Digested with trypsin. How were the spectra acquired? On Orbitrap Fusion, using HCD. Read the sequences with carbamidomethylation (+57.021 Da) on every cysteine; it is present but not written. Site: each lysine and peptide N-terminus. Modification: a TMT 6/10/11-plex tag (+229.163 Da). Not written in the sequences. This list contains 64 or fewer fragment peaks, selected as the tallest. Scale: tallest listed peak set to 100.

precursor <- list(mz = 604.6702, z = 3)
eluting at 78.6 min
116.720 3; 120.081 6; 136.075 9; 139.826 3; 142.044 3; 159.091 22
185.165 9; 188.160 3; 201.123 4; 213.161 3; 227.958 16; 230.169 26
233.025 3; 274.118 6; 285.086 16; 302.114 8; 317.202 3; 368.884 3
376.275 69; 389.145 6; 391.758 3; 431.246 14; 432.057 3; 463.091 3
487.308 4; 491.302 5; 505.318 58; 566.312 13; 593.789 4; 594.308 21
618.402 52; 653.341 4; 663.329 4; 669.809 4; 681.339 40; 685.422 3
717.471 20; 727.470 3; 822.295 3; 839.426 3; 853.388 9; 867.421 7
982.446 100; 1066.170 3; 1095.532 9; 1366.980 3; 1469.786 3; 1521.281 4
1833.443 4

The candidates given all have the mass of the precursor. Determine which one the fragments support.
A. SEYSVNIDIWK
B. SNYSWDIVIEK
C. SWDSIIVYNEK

B, peptide SNYSWDIVIEK. Matched b and y ions: 2 for A, 11 for B and 3 for C.

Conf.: 99%
Marked peaks: 136.075 = immonium Y; 159.091 = immonium W; 185.165 = internal IV-CO; 213.161 = internal IV; 230.169 = intact tag; 274.118 = internal SW; 302.114 = internal WD; 317.202 = b1; 376.275 = y1; 389.145 = internal SWD; 431.246 = b2; 487.308 = y2-H2O; 505.318 = y2; 566.312 = a3; 594.308 = b3; 618.402 = y3; 653.341 = a4; 663.329 = b4-H2O; 681.339 = b4; 717.471 = y4; 839.426 = a5; 867.421 = b5; 982.446 = b6; 1095.532 = b7